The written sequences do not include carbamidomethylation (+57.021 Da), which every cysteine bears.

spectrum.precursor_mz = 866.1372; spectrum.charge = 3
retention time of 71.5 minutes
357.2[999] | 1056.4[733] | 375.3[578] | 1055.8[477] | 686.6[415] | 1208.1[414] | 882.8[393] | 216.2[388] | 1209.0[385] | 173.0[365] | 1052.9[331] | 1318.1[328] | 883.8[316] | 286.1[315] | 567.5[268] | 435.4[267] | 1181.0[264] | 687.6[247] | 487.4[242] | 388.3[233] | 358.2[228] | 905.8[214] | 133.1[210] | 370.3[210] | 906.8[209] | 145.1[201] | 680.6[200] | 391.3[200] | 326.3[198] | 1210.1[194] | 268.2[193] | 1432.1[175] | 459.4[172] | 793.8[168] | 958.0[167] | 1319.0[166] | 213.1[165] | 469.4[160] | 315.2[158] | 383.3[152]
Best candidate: TASQVPVEGIAILHQFPFSSALQR
Chance of being right: 0.90
Mods: none
Calculated mass: 2595.3809 Da
Precursor error: +3.4 ppm
Share of listed intensity explained: 32%
Precursor neutral mass: 2595.390 Da
Residues whose order the peaks leave open: T1-Q4, V5-V7, E8-G9, I10-L13, P17-R24
Peaks accounted for:
357.2[999] <unassigned> | 1056.4[733] <unassigned> | 375.3[578] <unassigned> | 1055.8[477] <y19²⁺ or b20²⁺> | 686.6[415] <unassigned> | 1208.1[414] <unassigned> | 882.8[393] <unassigned> | 216.2[388] <unassigned> | 1209.0[385] <unassigned> | 173.0[365] <unassigned> | 1052.9[331] <y9> | 1318.1[328] <y11> | 883.8[316] <unassigned> | 286.1[315] <unassigned> | 567.5[268] <b6-NH3> | 435.4[267] <b9²⁺> | 1181.0[264] <y10> | 687.6[247] <unassigned> | 487.4[242] <b5 or y4> | 388.3[233] <b4> | 358.2[228] <unassigned> | 905.8[214] <y8> | 133.1[210] <unassigned> | 370.3[210] <b4-H2O> | 906.8[209] <unassigned> | 145.1[201] <a2> | 680.6[200] <unassigned> | 391.3[200] <unassigned> | 326.3[198] <unassigned> | 1210.1[194] <unassigned> | 268.2[193] <unassigned> | 1432.1[175] <unassigned> | 459.4[172] <a5> | 793.8[168] <unassigned> | 958.0[167] <y17²⁺> | 1319.0[166] <y11+i> | 213.1[165] <unassigned> | 469.4[160] <b5-H2O or y4-H2O> | 315.2[158] <unassigned> | 383.3[152] <unassigned>

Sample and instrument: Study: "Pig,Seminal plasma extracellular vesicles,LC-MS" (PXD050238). Organism: Sus scrofa domesticus. The sample: strain: Yorkshire; material: seminal plasma extracellular vesicles; extract: ultracentrifugation-isolated vesicles, urea lysis, FASP trypsin digest. Protein digestion was performed with trypsin. The mass spectrometer used was Orbitrap Fusion, with HCD as the fragmentation method. MS2 resolution: low (0.5 m/z tolerance).